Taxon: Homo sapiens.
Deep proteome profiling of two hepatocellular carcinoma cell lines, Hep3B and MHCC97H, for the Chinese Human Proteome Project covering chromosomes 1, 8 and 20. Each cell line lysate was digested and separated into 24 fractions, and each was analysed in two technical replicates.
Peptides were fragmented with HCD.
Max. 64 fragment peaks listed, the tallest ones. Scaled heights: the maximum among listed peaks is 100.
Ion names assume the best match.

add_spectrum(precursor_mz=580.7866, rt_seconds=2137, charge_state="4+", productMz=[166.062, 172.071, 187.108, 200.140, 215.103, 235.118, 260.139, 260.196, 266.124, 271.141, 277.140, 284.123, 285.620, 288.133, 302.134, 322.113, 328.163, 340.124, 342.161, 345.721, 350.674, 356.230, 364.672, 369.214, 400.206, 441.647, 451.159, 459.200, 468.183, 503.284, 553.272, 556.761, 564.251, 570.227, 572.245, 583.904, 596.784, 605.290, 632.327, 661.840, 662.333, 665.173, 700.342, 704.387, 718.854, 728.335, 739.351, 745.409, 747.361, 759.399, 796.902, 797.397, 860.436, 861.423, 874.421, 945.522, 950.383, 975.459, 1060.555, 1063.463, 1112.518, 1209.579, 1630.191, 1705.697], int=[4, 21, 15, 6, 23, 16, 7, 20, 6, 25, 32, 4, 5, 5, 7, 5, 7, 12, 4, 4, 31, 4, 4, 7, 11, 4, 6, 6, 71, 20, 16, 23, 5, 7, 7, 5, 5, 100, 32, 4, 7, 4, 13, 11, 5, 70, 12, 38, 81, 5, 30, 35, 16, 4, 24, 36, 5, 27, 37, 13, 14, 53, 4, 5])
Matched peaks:
260.196	y2 +LK
503.284	y4 +NE
632.327	y5 +E
747.361	y6 +D
860.436	y7 +I
975.459	y8 +D
1112.518	y9 +H
556.761	y9++
1209.579	y10 +P
605.290	y10++
661.840	y11++ +L
718.854	y12++ +N
796.902	y14++ +VG
340.124	b3 +DSH
468.183	b4 +Q
728.335	b6 +LF
364.672	b6++
596.784	y10-NH3++
861.423	y15-H2O++
322.113	b3-H2O
451.159	b4-NH3
564.251	b5-NH3
700.342	a6
172.071	GN internal
235.118	PH internal
266.124	HQ internal
271.141	VGN internal
797.397	y14++ iso1
Candidate peptides:
1. DSHQLFVGNLPHDIDENELK	0.99
Mods: none
Chemical formula: C101H154N28O35
Monoisotopic mass: 2319.1131 Da
Explained intensity: 63%
Source protein: Ras GTPase-activating protein-binding protein 2 (G3BP2, Q9UN86)
Observed mass: 2319.117 Da
Order not fixed by the main ion series: D1-H3, L5-F6, V7-G8, N17-E18, L19-K20